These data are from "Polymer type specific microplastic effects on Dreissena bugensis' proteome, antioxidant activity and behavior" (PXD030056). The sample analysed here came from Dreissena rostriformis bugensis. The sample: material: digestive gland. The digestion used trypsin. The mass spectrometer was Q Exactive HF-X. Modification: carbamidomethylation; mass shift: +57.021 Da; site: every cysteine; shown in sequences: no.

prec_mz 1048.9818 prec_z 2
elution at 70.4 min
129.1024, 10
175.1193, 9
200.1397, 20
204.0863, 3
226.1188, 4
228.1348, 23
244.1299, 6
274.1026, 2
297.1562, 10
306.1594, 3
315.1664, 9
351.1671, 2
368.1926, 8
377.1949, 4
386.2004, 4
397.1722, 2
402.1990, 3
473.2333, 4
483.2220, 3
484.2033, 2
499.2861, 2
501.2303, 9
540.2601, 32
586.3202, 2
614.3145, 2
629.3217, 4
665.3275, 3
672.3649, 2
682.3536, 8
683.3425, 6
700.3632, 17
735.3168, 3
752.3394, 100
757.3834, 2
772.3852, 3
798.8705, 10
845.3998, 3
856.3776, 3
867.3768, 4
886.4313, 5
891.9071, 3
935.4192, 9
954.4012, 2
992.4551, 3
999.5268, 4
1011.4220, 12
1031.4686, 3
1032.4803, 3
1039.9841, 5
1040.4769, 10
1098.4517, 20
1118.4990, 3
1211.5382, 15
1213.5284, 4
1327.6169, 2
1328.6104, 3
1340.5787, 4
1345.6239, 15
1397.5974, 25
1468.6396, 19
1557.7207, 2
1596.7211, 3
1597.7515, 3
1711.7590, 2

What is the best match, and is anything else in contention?
NLSADKAGELSGSDPDYAMR
Posterior probability: 99%
Runners-up: none

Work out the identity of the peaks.
175.1193: y1, 306.1594: y2, 377.1949: y3, 540.2601: y4, 752.3394: y6, 954.4012: y8, 1011.4220: y9, 1098.4517: y10, 1211.5382: y11, 1340.5787: y12, 1397.5974: y13, 1468.6396: y14, 1596.7211: y15, 798.8705: y15++, 1711.7590: y16, 856.3776: y16++, 891.9071: y17++, 935.4192: y18++, 228.1348: b2, 315.1664: b3, 386.2004: b4, 501.2303: b5, 629.3217: b6, 700.3632: b7, 757.3834: b8, 886.4313: b9, 1345.6239: b14, 735.3168: y6-NH3, 297.1562: b3-H2O, 368.1926: b4-H2O, 483.2220: b5-H2O, 484.2033: b5-NH3, 682.3536: b7-H2O, 683.3425: b7-NH3, 1327.6169: b14-H2O, 200.1397: a2, 473.2333: a5, 672.3649: a7, 1039.9841: precursor-H2O++, 1040.4769: precursor-NH3++, 244.1299: internal DK, 274.1026: internal SAD, 402.1990: internal SADK, 1328.6104: b14-H2O M+1

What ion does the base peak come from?
Assignment for m/z 752.3394: y6, i.e. the last 6 residues (PDYAMR), charge 1+.

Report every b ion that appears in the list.
b2, b3, b4, b5, b6, b7, b8, b9 and b14.